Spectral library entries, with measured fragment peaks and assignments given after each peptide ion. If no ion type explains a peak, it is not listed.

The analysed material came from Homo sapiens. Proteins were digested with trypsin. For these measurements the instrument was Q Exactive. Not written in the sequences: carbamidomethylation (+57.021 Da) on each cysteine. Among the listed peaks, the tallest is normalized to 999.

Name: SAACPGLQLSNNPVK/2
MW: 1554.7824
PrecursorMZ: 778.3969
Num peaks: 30
101.071 60 imm Q
130.086 69 y1-NH3
131.082 113 a2
133.043 451 imm C(cam)
147.113 172 y1
155.082 60 int(PG)
159.079 322 b2
204.080 56 int(AC-CO)
212.102 47 b3-H2O
230.111 244 b3
232.076 64 int(AC)
242.150 48 int(LQ)
343.236 91 y3
362.149 74 a4
390.146 75 b4
396.225 73 int(PGLQ)
457.279 33 y4
509.307 38 int(PGLQL)
571.318 46 y5
583.831 432 y11²⁺
658.353 187 y6
663.845 157 y12²⁺
771.436 168 y7
882.470 61 y8-NH3
899.496 143 y8
1012.572 69 y9
1069.598 155 y10
1149.617 73 y11-NH3
1166.653 999 y11
1326.676 37 y12
Match confidence: 0.99

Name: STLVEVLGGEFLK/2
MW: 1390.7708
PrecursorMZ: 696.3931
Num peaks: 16
102.056 271 imm E
120.081 931 imm F
147.113 999 y1
161.092 112 a2
189.086 113 b2
228.135 96 int(LGG)
260.196 306 y2
284.160 694 b3-H2O
302.171 298 b3
342.201 126 int(LVE)
407.268 122 y3
650.353 559 y6
763.435 346 y7
862.501 281 y8
991.547 549 y9
1090.610 144 y10
Match confidence: 0.99

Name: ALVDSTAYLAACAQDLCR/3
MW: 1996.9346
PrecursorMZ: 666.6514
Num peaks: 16
133.044 403 imm C(cam)
136.077 864 imm Y
157.134 862 a2
175.120 341 y1
185.132 999 b2
256.198 620 a3
448.234 351 y3
563.263 393 y4
691.319 591 y5
762.358 719 y6
803.406 143 b8-H2O
821.408 254 b8
922.389 795 y7
993.424 750 y8
1064.461 725 y9
1177.540 241 y10
Match confidence: 0.99